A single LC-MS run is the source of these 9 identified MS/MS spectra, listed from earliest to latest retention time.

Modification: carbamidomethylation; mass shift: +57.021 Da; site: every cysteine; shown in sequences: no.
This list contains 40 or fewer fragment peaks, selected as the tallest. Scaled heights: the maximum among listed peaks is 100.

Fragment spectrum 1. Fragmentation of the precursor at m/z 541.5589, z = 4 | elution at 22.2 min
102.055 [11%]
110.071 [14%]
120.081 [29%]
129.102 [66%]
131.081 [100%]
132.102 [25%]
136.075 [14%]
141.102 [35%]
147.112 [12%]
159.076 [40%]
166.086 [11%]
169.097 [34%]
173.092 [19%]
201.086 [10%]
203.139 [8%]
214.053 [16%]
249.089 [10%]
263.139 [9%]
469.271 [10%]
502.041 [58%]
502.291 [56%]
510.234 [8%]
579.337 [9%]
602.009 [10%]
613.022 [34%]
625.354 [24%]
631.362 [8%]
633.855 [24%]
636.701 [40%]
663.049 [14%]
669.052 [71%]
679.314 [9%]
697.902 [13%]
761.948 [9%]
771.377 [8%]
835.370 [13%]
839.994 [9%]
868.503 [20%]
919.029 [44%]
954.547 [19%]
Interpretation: SAPATGGVKKPHRYRPGTVAL
Confidence: 99%
Calculated mass: 2162.2073 Da
Error: -0.4 ppm
Backbone bonds with an ion: 10 of 20
Neutral mass: 2162.206 Da
Peaks accounted for:
- 110.071: immonium H
- 131.081: a2
- 132.102: y1
- 136.075: immonium Y
- 141.102: int. AP-CO
- 159.076: b2
- 169.097: int. AP
- 173.092: int. AT
- 203.139: y2
- 502.041: y19++++
- 502.291: y19++++ isotope
- 579.337: y16+++
- 613.022: y17+++
- 633.855: y11++
- 636.701: y18+++
- 669.052: y19+++
- 697.902: y12++
- 761.948: y13++
- 839.994: y15++
- 868.503: y16++
- 919.029: y17++
- 954.547: y18++

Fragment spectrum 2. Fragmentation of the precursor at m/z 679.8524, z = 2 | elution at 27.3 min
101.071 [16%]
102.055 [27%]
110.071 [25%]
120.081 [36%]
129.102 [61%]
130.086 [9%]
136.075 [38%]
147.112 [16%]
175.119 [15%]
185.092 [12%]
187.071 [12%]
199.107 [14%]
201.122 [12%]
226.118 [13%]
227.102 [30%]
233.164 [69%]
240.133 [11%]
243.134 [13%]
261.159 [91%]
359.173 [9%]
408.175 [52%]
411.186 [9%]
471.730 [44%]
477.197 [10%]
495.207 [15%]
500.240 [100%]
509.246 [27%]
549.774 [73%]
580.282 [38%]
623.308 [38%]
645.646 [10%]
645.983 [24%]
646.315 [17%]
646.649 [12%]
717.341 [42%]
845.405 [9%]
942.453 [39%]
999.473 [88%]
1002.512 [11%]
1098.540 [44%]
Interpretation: IFVGPQHAGNYR
Confidence: 99%
Calculated mass: 1357.6891 Da
Error: +0.8 ppm
Backbone bonds with an ion: 9 of 11
Neutral mass: 1357.690 Da
Peaks accounted for:
- 101.071: immonium Q
- 110.071: immonium H
- 120.081: immonium F
- 136.075: immonium Y
- 175.119: y1
- 226.118: int. PQ
- 233.164: a2
- 261.159: b2
- 359.173: y6++
- 471.730: y8++
- 500.240: y9++
- 509.246: y4
- 549.774: y10++
- 580.282: y5
- 623.308: y11++
- 717.341: y6
- 845.405: y7
- 942.453: y8
- 999.473: y9
- 1098.540: y10

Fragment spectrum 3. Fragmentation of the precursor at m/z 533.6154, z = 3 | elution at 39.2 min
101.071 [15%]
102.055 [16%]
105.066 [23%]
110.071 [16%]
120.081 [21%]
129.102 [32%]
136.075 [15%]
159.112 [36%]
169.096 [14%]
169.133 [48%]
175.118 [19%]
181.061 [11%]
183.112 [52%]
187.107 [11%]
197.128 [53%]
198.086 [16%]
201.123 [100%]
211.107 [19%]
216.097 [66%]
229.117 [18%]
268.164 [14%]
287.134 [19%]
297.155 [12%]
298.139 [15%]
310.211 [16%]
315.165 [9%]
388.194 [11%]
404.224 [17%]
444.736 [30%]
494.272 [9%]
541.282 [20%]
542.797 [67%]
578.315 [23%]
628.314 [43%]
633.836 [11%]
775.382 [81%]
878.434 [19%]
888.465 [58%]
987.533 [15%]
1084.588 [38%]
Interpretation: EVSQAPVIFSHSAAR
Confidence: 99%
Calculated mass: 1597.8213 Da
Error: +1.9 ppm
Backbone bonds with an ion: 10 of 14
Neutral mass: 1597.824 Da
Peaks accounted for:
- 101.071: immonium Q
- 102.055: a1
- 110.071: immonium H
- 120.081: immonium F
- 159.112: int. VS-CO
- 169.096: int. AP
- 169.133: int. PV-CO
- 175.118: y1
- 187.107: int. VS
- 197.128: int. PV
- 198.086: int. SQ-H2O
- 201.123: a2
- 211.107: b2-H2O
- 216.097: int. SQ
- 229.117: b2
- 268.164: int. APV
- 287.134: int. SQA
- 297.155: int. QAP
- 298.139: b3-H2O
- 310.211: int. PVI
- 315.165: int. VSQ
- 388.194: y7++
- 404.224: y4
- 444.736: y8++
- 494.272: y9++
- 541.282: y5
- 542.797: y10++
- 578.315: y11++
- 628.314: y6
- 633.836: y12-NH3++
- 775.382: y7
- 888.465: y8
- 987.533: y9
- 1084.588: y10

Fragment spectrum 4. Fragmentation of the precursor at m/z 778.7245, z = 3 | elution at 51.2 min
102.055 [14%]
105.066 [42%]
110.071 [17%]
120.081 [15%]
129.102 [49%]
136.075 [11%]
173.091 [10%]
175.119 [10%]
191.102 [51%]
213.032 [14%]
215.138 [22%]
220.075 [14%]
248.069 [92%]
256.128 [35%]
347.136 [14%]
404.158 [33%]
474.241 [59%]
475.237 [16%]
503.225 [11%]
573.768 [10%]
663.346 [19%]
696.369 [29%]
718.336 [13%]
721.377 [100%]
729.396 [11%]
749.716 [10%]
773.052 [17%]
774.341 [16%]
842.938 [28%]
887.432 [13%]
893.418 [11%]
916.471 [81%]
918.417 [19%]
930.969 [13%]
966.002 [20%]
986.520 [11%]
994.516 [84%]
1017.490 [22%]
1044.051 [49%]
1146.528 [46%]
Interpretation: SCVGVFKN[Deamidated]GRVEIIANDQGNR
Confidence: 99%
Calculated mass: 2333.1546 Da
Error: -1.3 ppm
Backbone bonds with an ion: 11 of 20
Neutral mass: 2333.152 Da
Peaks accounted for:
- 102.055: immonium E
- 120.081: immonium F
- 175.119: y1
- 220.075: a2
- 248.069: b2
- 347.136: b3
- 404.158: b4
- 474.241: y4
- 503.225: b5
- 663.346: y18+++
- 696.369: y19+++
- 721.377: y13++
- 749.716: y20+++
- 773.052: precursor-NH3+++
- 774.341: y7
- 842.938: y15++
- 887.432: y8
- 893.418: b8
- 916.471: y16++
- 930.969: b17++
- 966.002: y17++
- 994.516: y18++
- 1044.051: y19++

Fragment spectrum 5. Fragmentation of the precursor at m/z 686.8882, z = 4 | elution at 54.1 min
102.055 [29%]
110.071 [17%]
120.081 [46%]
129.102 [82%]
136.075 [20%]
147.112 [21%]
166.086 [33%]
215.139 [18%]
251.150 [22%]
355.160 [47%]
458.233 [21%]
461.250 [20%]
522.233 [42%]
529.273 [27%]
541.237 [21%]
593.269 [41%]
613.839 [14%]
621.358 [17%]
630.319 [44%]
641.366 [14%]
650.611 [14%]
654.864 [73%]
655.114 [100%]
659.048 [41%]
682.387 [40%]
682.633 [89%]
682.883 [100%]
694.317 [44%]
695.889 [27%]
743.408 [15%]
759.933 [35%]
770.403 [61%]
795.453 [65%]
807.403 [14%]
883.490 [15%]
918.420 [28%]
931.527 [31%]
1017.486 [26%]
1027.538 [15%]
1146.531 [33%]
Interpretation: LRIEEELGSKAKFAGRNFRNPLAK
Confidence: 90%
Calculated mass: 2743.5246 Da
Error: -0.3 ppm
Backbone bonds with an ion: 8 of 23
Neutral mass: 2743.524 Da
Peaks accounted for:
- 102.055: immonium E
- 120.081: immonium F
- 129.102: y1-H2O
- 147.112: y1
- 613.839: b11++
- 621.358: y17+++
- 641.366: b5
- 659.048: y18+++
- 682.387: precursor-H2O++++
- 682.633: precursor-NH3++++
- 682.883: precursor-NH3++++ isotope
- 695.889: y12++
- 759.933: y13++
- 770.403: b6
- 795.453: y14++
- 883.490: b7
- 931.527: y17++
- 1027.538: b9

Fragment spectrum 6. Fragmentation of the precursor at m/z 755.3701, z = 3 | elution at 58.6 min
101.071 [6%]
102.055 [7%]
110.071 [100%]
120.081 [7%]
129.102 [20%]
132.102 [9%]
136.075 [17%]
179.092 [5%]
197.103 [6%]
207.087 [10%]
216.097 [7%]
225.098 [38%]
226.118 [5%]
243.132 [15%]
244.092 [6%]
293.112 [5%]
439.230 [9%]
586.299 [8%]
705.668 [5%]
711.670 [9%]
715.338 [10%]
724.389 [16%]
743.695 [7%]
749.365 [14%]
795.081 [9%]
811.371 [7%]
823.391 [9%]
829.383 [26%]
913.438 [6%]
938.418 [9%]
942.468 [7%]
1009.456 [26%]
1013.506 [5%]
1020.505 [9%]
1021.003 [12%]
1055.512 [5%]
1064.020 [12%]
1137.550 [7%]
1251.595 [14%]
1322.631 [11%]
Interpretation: HSTIFENLANKADRDQYEL
Confidence: 99%
Calculated mass: 2263.0869 Da
Error: +0.7 ppm
Backbone bonds with an ion: 13 of 18
Neutral mass: 2263.088 Da
Peaks accounted for:
- 101.071: immonium Q
- 102.055: immonium E
- 110.071: immonium H
- 120.081: immonium F
- 132.102: y1
- 136.075: immonium Y
- 197.103: a2
- 207.087: b2-H2O
- 216.097: int. EN-CO
- 225.098: b2
- 243.132: y2-H2O
- 244.092: int. EN
- 293.112: int. YE
- 439.230: b4
- 586.299: b5
- 715.338: b6
- 749.365: precursor-H2O+++
- 811.371: b7-H2O
- 823.391: y6
- 829.383: b7
- 913.438: y15++
- 938.418: y7
- 942.468: b8
- 1009.456: y8
- 1013.506: b9
- 1020.505: y17++
- 1021.003: y17++ isotope
- 1055.512: y18-NH3++
- 1064.020: y18++
- 1137.550: y9
- 1251.595: y10
- 1322.631: y11

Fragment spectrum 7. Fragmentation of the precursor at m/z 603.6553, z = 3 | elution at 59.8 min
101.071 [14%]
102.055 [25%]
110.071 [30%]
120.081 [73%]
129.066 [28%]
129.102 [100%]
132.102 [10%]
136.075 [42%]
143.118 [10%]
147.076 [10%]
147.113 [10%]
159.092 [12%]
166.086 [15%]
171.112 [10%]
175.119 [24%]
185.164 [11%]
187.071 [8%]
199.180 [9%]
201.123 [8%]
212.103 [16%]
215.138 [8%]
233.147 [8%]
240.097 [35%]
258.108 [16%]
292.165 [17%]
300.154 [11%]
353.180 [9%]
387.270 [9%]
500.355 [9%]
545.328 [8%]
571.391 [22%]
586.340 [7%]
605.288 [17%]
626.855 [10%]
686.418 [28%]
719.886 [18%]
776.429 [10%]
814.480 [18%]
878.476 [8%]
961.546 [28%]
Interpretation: EQLGEYKFQN[Deamidated]ALLVR
Confidence: 98%
Calculated mass: 1807.9468 Da
Error: -1.5 ppm
Backbone bonds with an ion: 11 of 14
Neutral mass: 1807.944 Da
Peaks accounted for:
- 101.071: immonium Q
- 102.055: a1
- 120.081: immonium F
- 136.075: immonium Y
- 143.118: int. LG-CO
- 171.112: int. LG
- 175.119: y1
- 187.071: int. GE
- 240.097: b2-H2O
- 258.108: b2
- 292.165: int. YK
- 300.154: int. LGE
- 353.180: b3-H2O
- 387.270: y3
- 500.355: y4
- 545.328: y9++
- 571.391: y5
- 626.855: y10++
- 686.418: y6
- 719.886: y12++
- 776.429: y13++
- 814.480: y7
- 961.546: y8

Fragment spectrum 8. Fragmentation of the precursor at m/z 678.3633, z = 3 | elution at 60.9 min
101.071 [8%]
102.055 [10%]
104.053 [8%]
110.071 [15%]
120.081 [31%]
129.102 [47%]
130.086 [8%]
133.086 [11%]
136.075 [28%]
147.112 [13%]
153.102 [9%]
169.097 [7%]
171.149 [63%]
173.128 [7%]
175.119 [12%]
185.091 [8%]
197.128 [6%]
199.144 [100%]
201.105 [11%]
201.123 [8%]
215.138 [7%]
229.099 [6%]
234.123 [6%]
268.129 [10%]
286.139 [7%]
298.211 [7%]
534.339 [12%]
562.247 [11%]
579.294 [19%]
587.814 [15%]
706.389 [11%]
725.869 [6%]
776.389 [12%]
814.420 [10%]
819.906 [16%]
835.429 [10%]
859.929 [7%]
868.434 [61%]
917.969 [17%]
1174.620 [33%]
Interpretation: VVVPSTFEPNKEGDFVLR
Confidence: 99%
Calculated mass: 2032.0629 Da
Error: +2.5 ppm
Backbone bonds with an ion: 10 of 17
Neutral mass: 2032.068 Da
Peaks accounted for:
- 102.055: immonium E
- 120.081: immonium F
- 171.149: a2
- 175.119: y1
- 185.091: int. PS
- 197.128: int. VP
- 199.144: b2
- 268.129: int. PST-H2O
- 286.139: int. PST
- 298.211: b3
- 534.339: y4
- 562.247: int. PSTFE
- 579.294: y15+++
- 587.814: y10++
- 706.389: y6
- 725.869: y12++
- 776.389: y13++
- 819.906: y14++
- 835.429: y7
- 859.929: y15-NH3++
- 868.434: y15++
- 917.969: y16++
- 1174.620: y10

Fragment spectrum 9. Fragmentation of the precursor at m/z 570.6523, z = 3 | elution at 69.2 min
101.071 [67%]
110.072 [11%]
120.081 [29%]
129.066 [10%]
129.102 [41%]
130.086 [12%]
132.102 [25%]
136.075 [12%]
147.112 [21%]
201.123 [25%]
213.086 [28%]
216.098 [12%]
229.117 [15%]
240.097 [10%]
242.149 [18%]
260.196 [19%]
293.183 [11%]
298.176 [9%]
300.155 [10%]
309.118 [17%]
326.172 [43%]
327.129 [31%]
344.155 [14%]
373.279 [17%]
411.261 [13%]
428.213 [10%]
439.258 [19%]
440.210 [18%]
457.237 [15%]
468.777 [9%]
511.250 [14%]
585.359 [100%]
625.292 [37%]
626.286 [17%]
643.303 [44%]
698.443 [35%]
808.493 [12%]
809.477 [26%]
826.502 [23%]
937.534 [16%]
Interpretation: QSQLADLQQLPDILK
Confidence: 99%
Calculated mass: 1708.9359 Da
Error: -0.5 ppm
Backbone bonds with an ion: 10 of 14
Neutral mass: 1708.935 Da
Peaks accounted for:
- 101.071: a1
- 129.102: y1-H2O
- 130.086: y1-NH3
- 147.112: y1
- 201.123: int. DL-CO
- 213.086: int. PD
- 216.098: b2
- 229.117: int. DL
- 242.149: int. QL
- 260.196: y2
- 293.183: y5++
- 300.155: int. LAD
- 326.172: int. LPD
- 327.129: b3-NH3
- 344.155: b3
- 373.279: y3
- 428.213: int. QLAD
- 440.210: b4-NH3
- 457.237: b4
- 468.777: y8-H2O++
- 511.250: b5-NH3
- 585.359: y5
- 625.292: b6-H2O
- 643.303: b6
- 698.443: y6
- 808.493: y7-H2O
- 809.477: y7-NH3
- 826.502: y7
- 937.534: y8-NH3

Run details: This sample is of Homo sapiens origin. Sample conditions: material: ejaculated spermatozoa. Precursor fragmentation: HCD.